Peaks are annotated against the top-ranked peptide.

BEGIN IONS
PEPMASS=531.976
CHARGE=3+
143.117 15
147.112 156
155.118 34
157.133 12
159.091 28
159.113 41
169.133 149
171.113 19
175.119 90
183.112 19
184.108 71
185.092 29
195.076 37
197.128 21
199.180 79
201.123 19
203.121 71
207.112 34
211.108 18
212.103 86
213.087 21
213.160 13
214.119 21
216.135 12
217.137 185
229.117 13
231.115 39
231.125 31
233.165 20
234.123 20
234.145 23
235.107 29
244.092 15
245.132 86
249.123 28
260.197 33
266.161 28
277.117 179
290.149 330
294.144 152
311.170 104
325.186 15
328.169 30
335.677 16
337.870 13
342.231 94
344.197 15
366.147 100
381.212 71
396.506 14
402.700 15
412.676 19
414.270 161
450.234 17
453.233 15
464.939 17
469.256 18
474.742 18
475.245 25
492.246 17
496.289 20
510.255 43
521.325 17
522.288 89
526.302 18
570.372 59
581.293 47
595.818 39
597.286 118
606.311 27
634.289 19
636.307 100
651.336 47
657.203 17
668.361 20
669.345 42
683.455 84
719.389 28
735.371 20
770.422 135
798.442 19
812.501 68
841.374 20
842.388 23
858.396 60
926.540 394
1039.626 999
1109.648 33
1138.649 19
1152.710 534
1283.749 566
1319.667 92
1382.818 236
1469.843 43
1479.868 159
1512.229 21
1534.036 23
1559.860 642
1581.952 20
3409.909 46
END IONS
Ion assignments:
- y1 +K, 147.112
- y2 +L, 260.197
- y3(2+) +G, 159.113
- y4 +P, 414.270
- y5 +R, 570.372
- y6 +L, 683.455
- y6(2+), 342.231
- y7 +E, 812.501
- y8 +N, 926.540
- y9 +L, 1039.626
- y10 +I, 1152.710
- y11 +M, 1283.749
- y12 +V, 1382.818
- y13 +P, 1479.868
- b2 +NP, 212.103
- b3 +V, 311.170
- b2-17, 195.076
- b3-17, 294.144
- a2, 184.108
- precursor-17(3+), 526.302
- int. GL-28, 143.117
- int. PV-28, 169.133
- int. GL, 171.113
- int. PV, 197.128
- int. VM-28, 203.121
- int. MI-28, 217.137
- int. VM, 231.115
- int. NE, 244.092
- int. MI, 245.132
- int. PVM, 328.169
- int. VMI, 344.197
- int. ELRP, 496.289
Sequence: NPVMILNELRPGLK
Probability correct: 99%
Modifications: none | Formula: C71H124N20O19S | Calculated monoisotopic mass: 1592.9072 Da | Matched intensity: 58% | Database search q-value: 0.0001 | Source protein: Double-stranded RNA-specific editase 1 (Adarb1, Q91ZS8) | Residues: 235-248 | Protein's organism: Mus musculus | Neutral mass: 1592.906 Da | Order not shown by the fragments: none

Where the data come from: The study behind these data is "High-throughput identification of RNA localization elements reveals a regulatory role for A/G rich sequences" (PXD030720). The sample comes from Mus musculus. The sample: material: RNA pull-down eluate from differentiated neuronal cell lysate; extract: desthiobiotinylated RNA affinity purification. Cleavage enzyme: trypsin. MS instrument: Q Exactive HF. Where isotope peaks gave a fragment's charge, it was converted to its singly charged m/z.